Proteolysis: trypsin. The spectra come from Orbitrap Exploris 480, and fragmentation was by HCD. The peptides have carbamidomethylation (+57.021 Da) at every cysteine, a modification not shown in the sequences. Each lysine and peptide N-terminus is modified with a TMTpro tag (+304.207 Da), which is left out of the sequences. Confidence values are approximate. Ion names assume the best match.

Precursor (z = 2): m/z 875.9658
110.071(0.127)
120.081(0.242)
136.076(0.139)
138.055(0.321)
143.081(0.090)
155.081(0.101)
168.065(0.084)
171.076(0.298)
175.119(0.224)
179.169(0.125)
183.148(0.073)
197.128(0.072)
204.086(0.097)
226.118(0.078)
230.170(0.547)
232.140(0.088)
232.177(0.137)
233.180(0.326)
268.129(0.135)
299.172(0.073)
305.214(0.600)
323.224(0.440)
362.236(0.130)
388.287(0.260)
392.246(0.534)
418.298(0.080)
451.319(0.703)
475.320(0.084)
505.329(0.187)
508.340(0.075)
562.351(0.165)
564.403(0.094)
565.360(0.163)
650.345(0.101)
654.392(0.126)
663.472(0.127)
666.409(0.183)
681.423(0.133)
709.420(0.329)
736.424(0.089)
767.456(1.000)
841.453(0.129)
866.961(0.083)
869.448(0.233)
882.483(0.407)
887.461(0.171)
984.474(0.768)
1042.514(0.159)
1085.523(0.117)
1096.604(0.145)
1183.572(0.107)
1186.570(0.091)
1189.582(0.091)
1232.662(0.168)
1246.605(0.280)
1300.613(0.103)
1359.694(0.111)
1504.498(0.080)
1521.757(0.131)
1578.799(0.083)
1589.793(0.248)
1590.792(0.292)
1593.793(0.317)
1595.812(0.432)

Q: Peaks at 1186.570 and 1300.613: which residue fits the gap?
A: Between the peaks lies a gap of 114.043, matching asparagine (N), for which the residue mass is 114.043.

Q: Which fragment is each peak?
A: immonium F (120.081); whole tag (305.214); b1 (392.246); y1 (451.319); b2 (505.329); b3 (562.351); y2 (565.360); y3 (666.409); a4 (681.423); b4 (709.420); y4 (767.456); a5 (841.453); precursor-H2O²⁺ (866.961); b5 (869.448); y5 (882.483); b6 (984.474); y6 (1042.514); b7 (1085.523); b8 (1186.570); y7 (1189.582); y8 (1246.605); b9 (1300.613); y9 (1359.694)

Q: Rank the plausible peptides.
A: SLGFCDTTNK, 99%

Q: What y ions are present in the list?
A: y1, y2, y3, y4, y5, y6, y7, y8 and y9.